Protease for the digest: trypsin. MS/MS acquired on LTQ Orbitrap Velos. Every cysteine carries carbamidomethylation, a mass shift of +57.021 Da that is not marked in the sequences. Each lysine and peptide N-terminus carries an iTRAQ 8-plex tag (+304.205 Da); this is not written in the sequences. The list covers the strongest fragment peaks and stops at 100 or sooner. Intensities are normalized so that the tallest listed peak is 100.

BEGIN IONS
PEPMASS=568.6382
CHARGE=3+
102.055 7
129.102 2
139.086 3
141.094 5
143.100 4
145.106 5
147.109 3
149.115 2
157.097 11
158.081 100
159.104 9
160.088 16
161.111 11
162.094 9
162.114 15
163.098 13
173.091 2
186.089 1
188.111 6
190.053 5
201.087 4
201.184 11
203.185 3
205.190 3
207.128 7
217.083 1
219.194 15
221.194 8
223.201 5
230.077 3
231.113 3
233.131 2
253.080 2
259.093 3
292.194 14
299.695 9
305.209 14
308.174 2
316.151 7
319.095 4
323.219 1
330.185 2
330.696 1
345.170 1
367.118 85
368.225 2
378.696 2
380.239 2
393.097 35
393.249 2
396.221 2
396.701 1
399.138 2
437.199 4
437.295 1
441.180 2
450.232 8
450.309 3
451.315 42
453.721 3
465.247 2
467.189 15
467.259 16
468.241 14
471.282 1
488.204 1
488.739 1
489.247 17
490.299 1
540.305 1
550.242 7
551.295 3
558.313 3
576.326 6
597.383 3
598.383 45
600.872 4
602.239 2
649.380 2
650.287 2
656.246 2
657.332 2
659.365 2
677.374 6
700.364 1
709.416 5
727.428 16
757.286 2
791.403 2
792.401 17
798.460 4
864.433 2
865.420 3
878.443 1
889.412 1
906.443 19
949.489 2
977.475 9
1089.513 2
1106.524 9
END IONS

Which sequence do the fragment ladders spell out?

The precursor appears at m/z 568.6382 with charge 3+; its neutral mass is 1702.893 Da.

y-ion ladder, read starting at the C-terminus, from H2O plus a proton (19.018):
y1 451.315: +432.297 = K(+304.21)
y2 598.383: +147.068 = F
y3 727.428: +129.045 = E
y4 798.460: +71.032 = A
Going from the last y ion to the whole peptide (MH+): 905.44 = unidentified residues

The b series is read from the N-terminus and starts from a proton (1.007):
b? 576.326: +575.319 = a mass that would fit D + R, after taking off the terminal +304.21
b? 677.374: +101.048 = T
b? 792.401: +115.027 = D
b? 906.443: +114.042 = N
b? 977.475: +71.032 = A
b? 1106.524: +129.049 = E
Mass difference, last b ion to MH+ minus H2O: 579.37 = a mass that would fit F + K(+304.21)

So far the sequence reads <gap 575.319>TDNAEFK, with masses in place of the unread parts.

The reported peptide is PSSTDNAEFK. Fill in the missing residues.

(+304.21)-PSS weighs 575.322, for the gap of 575.319.
Its calculated mass is 1702.899 Da, and the precursor gives 1702.893.

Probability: 0.99
Ions assigned:
ion	m/z
imm E	102.055
y2 2+	299.695
tag ion	305.209
y1	451.315
b2-H2O	471.282
b3-H2O	558.313
b3	576.326
y2	598.383
a4	649.380
b4-H2O	659.365
b4	677.374
y3-H2O	709.416
y3	727.428
b5	792.401
y4	798.460
a6	878.443
b6-NH3	889.412
b6	906.443
a7	949.489
b7	977.475
b8	1106.524